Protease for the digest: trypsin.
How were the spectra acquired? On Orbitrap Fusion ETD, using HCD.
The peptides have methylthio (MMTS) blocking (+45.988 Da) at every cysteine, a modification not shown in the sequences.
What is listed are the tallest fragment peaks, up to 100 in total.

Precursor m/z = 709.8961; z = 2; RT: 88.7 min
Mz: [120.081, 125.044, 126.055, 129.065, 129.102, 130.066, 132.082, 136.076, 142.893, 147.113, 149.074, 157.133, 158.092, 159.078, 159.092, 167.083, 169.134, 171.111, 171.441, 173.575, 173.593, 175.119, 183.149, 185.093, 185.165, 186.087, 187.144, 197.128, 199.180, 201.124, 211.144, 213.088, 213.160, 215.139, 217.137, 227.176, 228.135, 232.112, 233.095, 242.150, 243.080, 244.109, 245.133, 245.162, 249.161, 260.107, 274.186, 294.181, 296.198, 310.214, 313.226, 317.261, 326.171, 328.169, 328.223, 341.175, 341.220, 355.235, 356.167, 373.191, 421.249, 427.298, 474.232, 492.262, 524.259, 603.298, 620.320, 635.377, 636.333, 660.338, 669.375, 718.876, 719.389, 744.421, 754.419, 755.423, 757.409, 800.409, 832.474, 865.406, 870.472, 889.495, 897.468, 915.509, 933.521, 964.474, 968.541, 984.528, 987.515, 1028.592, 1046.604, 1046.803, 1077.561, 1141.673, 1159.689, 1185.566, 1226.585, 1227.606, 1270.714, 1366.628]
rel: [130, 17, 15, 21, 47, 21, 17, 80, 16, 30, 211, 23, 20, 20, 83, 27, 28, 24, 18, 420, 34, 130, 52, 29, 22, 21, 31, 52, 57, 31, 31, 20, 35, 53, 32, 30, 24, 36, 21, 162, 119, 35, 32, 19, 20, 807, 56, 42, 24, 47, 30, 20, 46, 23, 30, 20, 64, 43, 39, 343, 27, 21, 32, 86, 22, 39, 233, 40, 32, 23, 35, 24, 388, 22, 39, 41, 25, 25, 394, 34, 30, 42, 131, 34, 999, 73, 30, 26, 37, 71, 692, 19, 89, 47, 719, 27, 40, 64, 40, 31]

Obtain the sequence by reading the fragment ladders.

The precursor appears at m/z 709.8961 with charge 2+; its neutral mass is 1417.778 Da.

y series from the C-terminal end, starting value H2O + H+ (19.018):
y1 175.119: +156.101 = R
y2 274.186: +99.067 = V
y4 492.262: +218.076 = a gap, perhaps A + M(+15.99), or M + S
y5 620.320: +128.058 = Q
y6 719.389: +99.069 = V
y7 832.474: +113.085 = L/I
y8 933.521: +101.047 = T
y9 1046.604: +113.083 = L/I
y10 1159.689: +113.085 = L/I
How far from the last y ion to MH+? 259.10 = a gap, perhaps M + Q

b ladder (N-terminus first), start = proton (1.007):
b2 260.107: +259.100 = a gap, perhaps M + Q
b3 373.191: +113.084 = L/I

From these steps alone: (259.100 Da)LLTLVQ(218.076 Da)VR. L is written for L/I.

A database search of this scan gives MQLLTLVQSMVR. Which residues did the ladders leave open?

Gap 259.100 -> MQ (259.099)
Gap 218.076 -> SM (218.073)
Peptide mass: 1417.779 Da (calculated).

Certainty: very high, 99%
Fragment assignments: 175.12 (y1 +R) | 274.19 (y2 +V) | 492.26 (y4 +SM) | 620.32 (y5 +Q) | 719.39 (y6 +V) | 832.47 (y7 +L) | 933.52 (y8 +T) | 1046.60 (y9 +L) | 1159.69 (y10 +L) | 260.11 (b2 +MQ) | 373.19 (b3 +L) | 158.09 (y1-NH3) | 603.30 (y5-NH3) | 915.51 (y8-H2O) | 1028.59 (y9-H2O) | 1141.67 (y10-H2O) | 1270.71 (y11-NH3) | 635.38 (y11-H2O^2) | 243.08 (b2-NH3) | 356.17 (b3-NH3) | 232.11 (a2) | 185.17 (internal-LV-CO) | 187.14 (internal-LT-CO) | 197.13 (internal-LT-H2O) | 199.18 (internal-LL-CO) | 213.16 (internal-LV) | 215.14 (internal-LT) | 227.18 (internal-LL) | 228.14 (internal-VQ) | 310.21 (internal-LLT-H2O) | 328.22 (internal-LLT) | 355.24 (internal-QLL)
Further peaks fit a co-eluting peptide: GALVIVNDLGGDFK/2 at m/z 709.39, with 129.07 (b2) | 147.11 (y1) | 242.15 (b3) | 294.18 (y2) | 341.22 (b4) | 636.33 (y6) | 865.41 (y8) | 964.47 (y9) | 1077.56 (y10)